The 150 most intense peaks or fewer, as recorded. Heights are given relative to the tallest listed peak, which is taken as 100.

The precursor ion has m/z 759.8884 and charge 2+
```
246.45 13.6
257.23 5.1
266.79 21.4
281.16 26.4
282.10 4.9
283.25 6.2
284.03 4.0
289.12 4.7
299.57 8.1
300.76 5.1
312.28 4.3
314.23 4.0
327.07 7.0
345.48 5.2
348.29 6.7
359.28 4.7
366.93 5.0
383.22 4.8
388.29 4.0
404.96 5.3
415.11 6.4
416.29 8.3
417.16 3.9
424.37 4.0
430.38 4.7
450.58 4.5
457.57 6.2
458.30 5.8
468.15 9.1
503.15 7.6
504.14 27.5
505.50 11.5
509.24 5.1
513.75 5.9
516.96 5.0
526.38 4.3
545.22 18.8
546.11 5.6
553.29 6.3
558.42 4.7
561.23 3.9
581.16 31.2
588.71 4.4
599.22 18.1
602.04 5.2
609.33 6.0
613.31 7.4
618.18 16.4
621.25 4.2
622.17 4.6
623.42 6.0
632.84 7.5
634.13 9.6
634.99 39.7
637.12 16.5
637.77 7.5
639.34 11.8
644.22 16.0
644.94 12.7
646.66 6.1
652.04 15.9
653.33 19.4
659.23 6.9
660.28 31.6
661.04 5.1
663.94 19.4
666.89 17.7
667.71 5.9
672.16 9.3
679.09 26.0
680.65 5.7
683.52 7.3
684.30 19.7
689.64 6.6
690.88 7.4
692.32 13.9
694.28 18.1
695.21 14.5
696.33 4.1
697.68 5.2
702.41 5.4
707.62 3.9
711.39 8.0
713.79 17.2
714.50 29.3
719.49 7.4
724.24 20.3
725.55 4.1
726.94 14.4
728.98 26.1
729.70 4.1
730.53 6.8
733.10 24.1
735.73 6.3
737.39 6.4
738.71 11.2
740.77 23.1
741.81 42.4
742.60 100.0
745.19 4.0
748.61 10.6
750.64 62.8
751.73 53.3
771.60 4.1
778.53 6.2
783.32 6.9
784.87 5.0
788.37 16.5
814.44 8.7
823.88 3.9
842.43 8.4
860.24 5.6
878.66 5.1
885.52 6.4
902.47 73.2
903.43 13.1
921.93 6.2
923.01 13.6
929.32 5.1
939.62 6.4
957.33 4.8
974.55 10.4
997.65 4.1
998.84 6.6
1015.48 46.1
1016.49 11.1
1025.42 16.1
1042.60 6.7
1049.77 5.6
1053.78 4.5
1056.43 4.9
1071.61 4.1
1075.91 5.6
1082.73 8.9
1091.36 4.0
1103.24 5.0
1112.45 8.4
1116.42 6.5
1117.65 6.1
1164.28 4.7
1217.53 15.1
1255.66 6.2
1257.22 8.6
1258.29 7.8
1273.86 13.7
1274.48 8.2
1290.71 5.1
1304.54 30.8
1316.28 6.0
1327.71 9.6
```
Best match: TLSTTLNQDEAVAR, 99%
Mods: none | Formula: C62H107N19O25 | Calculated mass: 1517.7686 Da | Share of listed intensity explained: 23% | Bond coverage: 9 of 13 | Taxon: Serendipita vermifera | Observed mass: 1517.762 Da
Peaks accounted for: 416.29 y4 | 504.14 b5 | 545.22 y5 | 546.11 y5 isotope | 599.22 b6-H2O | 660.28 y6 | 750.64 parent-H2O++ | 788.37 y7 | 842.43 b8-NH3 | 902.47 y8 | 903.43 y8 isotope | 974.55 b9 | 1015.48 y9 | 1016.49 y9 isotope | 1116.42 y10 | 1217.53 y11 | 1304.54 y12

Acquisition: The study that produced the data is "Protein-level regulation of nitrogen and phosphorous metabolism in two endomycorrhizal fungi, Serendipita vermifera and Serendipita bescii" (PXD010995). The sample was prepared from Serendipita vermifera MAFF 305830. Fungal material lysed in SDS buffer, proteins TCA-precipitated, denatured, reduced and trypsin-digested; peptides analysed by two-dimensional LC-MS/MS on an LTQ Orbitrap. Conditions of this sample: method: 2D LC-MS/MS, LTQ Orbitrap. Digestion: trypsin. Fragment masses are of low resolution, good to about 0.5 m/z.